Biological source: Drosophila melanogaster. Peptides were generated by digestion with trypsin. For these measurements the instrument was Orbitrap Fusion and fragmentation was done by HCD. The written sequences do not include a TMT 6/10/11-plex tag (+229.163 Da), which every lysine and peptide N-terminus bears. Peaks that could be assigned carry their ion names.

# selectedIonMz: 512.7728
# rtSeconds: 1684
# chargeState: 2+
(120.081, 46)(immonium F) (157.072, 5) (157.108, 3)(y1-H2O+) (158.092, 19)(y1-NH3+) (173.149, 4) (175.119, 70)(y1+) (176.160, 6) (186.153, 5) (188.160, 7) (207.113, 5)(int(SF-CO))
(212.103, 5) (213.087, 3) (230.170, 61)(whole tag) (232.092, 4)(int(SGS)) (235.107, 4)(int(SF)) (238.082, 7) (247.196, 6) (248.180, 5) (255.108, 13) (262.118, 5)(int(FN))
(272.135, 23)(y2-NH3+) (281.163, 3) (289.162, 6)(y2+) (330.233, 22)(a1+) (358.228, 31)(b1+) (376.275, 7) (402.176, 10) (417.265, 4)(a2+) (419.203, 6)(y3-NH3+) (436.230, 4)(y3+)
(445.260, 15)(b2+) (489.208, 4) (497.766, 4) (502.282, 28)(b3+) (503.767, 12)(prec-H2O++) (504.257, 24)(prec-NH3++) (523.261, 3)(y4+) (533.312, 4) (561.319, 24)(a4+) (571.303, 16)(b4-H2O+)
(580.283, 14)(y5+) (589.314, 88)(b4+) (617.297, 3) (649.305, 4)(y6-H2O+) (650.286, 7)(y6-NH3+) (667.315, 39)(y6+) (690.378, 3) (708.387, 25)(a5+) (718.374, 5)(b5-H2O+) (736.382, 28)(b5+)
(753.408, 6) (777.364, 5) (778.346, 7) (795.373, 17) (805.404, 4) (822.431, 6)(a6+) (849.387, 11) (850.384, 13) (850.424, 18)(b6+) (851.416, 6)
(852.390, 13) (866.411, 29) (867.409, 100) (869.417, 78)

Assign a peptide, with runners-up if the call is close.
QSGSFNR (confidence 0.99)

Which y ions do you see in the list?
y1, y2, y3, y4, y5 and y6.

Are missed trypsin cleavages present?
Missed sites: 0.

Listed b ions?
b1, b2, b3, b4, b5 and b6.

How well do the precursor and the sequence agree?
The expected m/z is 512.7723, making the error +1.0 ppm.